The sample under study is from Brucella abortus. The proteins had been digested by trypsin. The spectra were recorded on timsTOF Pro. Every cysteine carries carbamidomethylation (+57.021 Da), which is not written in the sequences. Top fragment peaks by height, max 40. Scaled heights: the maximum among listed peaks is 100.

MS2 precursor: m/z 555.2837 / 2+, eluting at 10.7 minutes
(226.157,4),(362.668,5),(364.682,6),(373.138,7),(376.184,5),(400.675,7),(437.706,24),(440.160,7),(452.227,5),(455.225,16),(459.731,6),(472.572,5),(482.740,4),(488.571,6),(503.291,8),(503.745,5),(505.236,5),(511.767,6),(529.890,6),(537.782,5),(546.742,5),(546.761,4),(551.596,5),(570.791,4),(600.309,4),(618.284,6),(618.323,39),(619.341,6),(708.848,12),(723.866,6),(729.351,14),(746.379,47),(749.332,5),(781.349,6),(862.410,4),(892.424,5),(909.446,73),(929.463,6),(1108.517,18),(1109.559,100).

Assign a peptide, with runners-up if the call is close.
SLYQDEARK
Chance of being right: 99%

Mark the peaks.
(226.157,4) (none),(362.668,5) (none),(364.682,6) (y6-H2O++),(373.138,7) (internal-QDE),(376.184,5) (none),(400.675,7) (none),(437.706,24) (none),(440.160,7) (none),(452.227,5) (none),(455.225,16) (y7++),(459.731,6) (none),(472.572,5) (none),(482.740,4) (none),(488.571,6) (none),(503.291,8) (y4+),(503.745,5) (none),(505.236,5) (none),(511.767,6) (y8++),(529.890,6) (none),(537.782,5) (none),(546.742,5) (none),(546.761,4) (none),(551.596,5) (none),(570.791,4) (none),(600.309,4) (y5-H2O+),(618.284,6) (none),(618.323,39) (y5+),(619.341,6) (none),(708.848,12) (none),(723.866,6) (none),(729.351,14) (y6-NH3+),(746.379,47) (y6+),(749.332,5) (none),(781.349,6) (none),(862.410,4) (none),(892.424,5) (y7-NH3+),(909.446,73) (y7+),(929.463,6) (none),(1108.517,18) (none),(1109.559,100) (prec+).

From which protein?
Sugar ABC transporter, periplasmic sugar-binding protein (BruAb1_0230, Q57FE7), residues 154 to 162.

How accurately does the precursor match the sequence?
m/z (calc) = 555.2829; error = +1.4 ppm.

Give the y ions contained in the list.
y4, y5, y6, y7 and y8.